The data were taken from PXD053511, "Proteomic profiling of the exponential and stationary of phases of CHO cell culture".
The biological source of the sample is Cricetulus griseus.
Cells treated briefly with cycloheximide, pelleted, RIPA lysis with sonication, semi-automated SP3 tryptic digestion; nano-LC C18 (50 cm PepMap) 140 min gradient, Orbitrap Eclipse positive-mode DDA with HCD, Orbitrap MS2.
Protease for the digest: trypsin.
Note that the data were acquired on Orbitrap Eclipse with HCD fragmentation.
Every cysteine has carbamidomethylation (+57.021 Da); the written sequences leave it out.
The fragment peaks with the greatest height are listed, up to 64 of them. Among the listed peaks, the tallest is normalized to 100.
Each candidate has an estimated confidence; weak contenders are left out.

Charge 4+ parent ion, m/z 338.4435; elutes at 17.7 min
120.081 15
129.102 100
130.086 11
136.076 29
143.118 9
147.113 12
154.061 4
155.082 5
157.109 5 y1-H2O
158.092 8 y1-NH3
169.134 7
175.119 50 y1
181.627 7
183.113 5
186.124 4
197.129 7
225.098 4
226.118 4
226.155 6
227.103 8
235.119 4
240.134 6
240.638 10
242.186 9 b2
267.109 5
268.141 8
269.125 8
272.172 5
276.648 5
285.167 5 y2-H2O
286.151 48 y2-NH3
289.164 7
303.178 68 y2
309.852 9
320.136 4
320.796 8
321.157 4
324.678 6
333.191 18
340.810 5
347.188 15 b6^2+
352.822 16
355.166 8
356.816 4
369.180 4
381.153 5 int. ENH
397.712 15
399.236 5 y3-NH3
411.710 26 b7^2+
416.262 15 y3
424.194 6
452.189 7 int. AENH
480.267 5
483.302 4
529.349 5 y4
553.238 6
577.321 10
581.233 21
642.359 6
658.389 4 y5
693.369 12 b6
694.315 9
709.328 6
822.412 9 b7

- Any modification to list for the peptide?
  None.

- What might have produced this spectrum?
  1. LKAENHELLQR | very high

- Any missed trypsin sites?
  1 in total, after K2.

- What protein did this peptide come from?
  General vesicular transport factor p115 (Uso1, A0A9J7F096), residues 818 to 828; the same sequence is also encoded elsewhere (other genes: 1).

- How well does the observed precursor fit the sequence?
  The calculated m/z is 338.4427, so the error is +2.5 ppm.

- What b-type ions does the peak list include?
  b2, b6 and b7.